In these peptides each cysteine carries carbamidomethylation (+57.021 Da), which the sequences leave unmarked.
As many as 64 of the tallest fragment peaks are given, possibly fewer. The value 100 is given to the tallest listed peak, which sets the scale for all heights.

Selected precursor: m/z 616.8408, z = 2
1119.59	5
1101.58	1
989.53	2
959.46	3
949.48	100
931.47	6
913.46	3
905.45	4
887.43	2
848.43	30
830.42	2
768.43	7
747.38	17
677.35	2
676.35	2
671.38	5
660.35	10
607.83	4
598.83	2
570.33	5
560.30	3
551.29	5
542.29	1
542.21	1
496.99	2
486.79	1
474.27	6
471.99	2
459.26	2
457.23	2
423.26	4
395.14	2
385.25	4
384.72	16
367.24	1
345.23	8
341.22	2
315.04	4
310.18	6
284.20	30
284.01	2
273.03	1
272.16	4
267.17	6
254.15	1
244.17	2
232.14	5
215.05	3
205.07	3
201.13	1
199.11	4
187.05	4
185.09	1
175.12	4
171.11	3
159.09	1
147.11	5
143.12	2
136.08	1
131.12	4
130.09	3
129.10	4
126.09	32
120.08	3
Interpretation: LK[+42.0106]TTSWELGR (95%) / [+42.0106]-LKTTSWELGR (5%)
Molecular formula: C55H89N15O17
Calculated monoisotopic mass: 1231.6561 Da
Explained intensity: 70%
From protein: Alanyl-tRNA editing protein Aarsd1 (AARSD1, Q9BTE6)
Position in protein: 125-134
Neutral mass: 1231.667 Da
Annotated peaks, assuming the first:
126.09: immonium K(ac)-NH3
143.12: immonium K(ac)
159.09: immonium W
171.11: int. LG
175.12: y1
232.14: y2
244.17: int. K[+42.0106]T-CO
254.15: int. K[+42.0106]T-H2O
267.17: b2-NH3
272.16: int. K[+42.0106]T
284.20: b2
345.23: y3
367.24: b3-H2O
385.25: b3
474.27: y4
551.29: y9-H2O^2
560.30: y9^2
607.83: p-H2O^2
660.35: y5
747.38: y6
830.42: y7-H2O
848.43: y7
931.47: y8-H2O
949.48: y8
1101.58: y9-H2O
1119.59: y9

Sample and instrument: Source organism: Homo sapiens. Protease for the digest: trypsin. Fragmentation mode: HCD.